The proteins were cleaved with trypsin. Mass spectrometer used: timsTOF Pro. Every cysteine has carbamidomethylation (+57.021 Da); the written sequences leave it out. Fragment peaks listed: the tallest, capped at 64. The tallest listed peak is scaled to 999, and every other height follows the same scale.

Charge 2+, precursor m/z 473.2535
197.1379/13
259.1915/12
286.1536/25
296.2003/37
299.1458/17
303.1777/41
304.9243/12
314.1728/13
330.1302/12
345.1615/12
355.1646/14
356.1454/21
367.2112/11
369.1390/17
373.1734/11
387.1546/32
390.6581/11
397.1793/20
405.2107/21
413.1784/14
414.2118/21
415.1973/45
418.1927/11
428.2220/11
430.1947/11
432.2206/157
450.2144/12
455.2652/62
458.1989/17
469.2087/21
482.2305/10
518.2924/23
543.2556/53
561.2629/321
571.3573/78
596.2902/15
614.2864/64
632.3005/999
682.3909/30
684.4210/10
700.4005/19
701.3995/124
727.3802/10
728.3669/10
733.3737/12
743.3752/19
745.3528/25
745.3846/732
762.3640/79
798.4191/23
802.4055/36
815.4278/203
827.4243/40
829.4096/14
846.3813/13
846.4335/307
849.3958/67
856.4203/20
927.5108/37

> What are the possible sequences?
{"VTIAEEGAR": 0.99}

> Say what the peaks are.
632.3005 = y6 | 745.3846 = y7 | 561.2629 = y5 | 846.4335 = y8 | 432.2206 = y4 | 614.2864 = y6-H2O | 543.2556 = y5-H2O | 415.1973 = y4-NH3 | 303.1777 = y3 | 296.2003 = b3-H2O | 387.1546 = internal AEEG | 286.1536 = y3-NH3 | 414.2118 = y4-H2O | 829.4096 = y8-NH3 | 314.1728 = internal IAE | 330.1302 = internal AEE | 727.3802 = y7-H2O

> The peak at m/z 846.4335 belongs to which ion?
What appears at m/z 846.4335 is y8, namely the last 8 residues (TIAEEGAR), charge 1+.

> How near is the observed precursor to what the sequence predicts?
-0.3 ppm, based on a calculated m/z of 473.2536.

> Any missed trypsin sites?
No missed cleavages.